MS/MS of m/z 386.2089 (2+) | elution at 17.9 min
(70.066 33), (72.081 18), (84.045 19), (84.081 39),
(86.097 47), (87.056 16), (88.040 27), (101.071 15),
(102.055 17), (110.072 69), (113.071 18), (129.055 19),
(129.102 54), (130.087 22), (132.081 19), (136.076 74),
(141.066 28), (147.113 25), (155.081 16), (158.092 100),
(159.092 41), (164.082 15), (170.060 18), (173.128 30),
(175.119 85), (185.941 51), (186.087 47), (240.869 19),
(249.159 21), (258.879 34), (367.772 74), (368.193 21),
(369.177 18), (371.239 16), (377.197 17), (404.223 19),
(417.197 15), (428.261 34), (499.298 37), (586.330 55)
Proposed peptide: NASAGPVR (confidence 99%)
Modified residues: none | Calculated mass: 770.4035 Da | Precursor error: -0.3 ppm | Intensity explained: 33% | Backbone bonds with an ion: 5 of 7 | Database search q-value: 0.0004 | Protein: Caspase-7 (Casp7, P97864)
Identified fragments: 70.07: P immonium, 72.08: V immonium, 87.06: a1, 158.09: a2, 175.12: y1, 186.09: b2, 371.24: y3, 428.26: y4, 499.30: y5, 586.33: y6

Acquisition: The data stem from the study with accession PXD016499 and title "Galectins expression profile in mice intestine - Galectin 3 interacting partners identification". The sample comes from Mus musculus. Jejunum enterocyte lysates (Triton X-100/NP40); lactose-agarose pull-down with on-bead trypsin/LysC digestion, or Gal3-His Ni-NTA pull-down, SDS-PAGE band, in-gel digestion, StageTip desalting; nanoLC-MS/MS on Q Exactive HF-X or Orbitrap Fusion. The sample: strain: C57BL/6; material: jejunum enterocytes. Enzymatic digestion was performed using trypsin. These are HCD spectra.